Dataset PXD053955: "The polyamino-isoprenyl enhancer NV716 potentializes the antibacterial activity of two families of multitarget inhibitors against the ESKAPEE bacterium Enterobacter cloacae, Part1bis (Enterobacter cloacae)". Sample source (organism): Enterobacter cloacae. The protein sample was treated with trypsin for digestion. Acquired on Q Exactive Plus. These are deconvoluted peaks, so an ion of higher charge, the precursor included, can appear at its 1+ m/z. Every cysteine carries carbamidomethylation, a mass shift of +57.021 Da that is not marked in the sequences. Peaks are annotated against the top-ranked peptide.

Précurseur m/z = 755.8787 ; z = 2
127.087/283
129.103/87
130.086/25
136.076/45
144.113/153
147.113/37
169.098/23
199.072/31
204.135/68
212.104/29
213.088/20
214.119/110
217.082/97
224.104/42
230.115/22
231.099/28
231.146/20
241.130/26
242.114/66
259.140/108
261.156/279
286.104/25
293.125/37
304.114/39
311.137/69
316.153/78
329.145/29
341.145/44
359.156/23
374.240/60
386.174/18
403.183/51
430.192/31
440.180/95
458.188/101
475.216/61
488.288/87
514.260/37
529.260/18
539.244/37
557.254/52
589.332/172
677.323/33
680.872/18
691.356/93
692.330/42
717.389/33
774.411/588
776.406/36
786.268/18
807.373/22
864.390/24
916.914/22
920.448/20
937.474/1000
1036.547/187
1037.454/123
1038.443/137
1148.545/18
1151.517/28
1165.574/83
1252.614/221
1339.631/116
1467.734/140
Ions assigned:
y(1)-H2O	129.103
y(1)-NH3	130.086
immonium Y	136.076
a(1)	144.113
y(1)	147.113
int(SE-H2O)	199.072
y(2)	204.135
int(QT-H2O)	212.104
int(SE)	217.082
int(QT)	230.115
a(2)	231.146
b(2)-H2O	241.130
b(2)-NH3	242.114
b(2)	259.140
y(3)	261.156
int(SSE-H2O)	286.104
int(SSE)	304.114
int(SEV)	316.153
b(3)-NH3	329.145
y(4)	374.240
int(SSEV)	403.183
b(4)-NH3	458.188
b(4)	475.216
y(5)	488.288
b(5)-NH3	557.254
y(6)	589.332
y(7)	717.389
y(8)	774.411
y(9)-NH3	920.448
y(9)	937.474
y(10)	1036.547
y(11)	1165.574
y(12)	1252.614
Best match: K(carb)SSEVYGQTNIGGK
Conf.: fairly confident
Competing matches: (carb)-KSSEVYGQTNIGGK (doubtful)
Modifications: carbamylation on K1; Elemental formula: C63H103N19O24; Calculated mass: 1509.7423 Da; Error: +0.3 ppm; Backbone bonds with an ion: 12 of 13; From protein: Glycerol kinase (glpK, A0ABD0BJI0); Species: Enterobacter cloacae; Observed mass: 1509.743 Da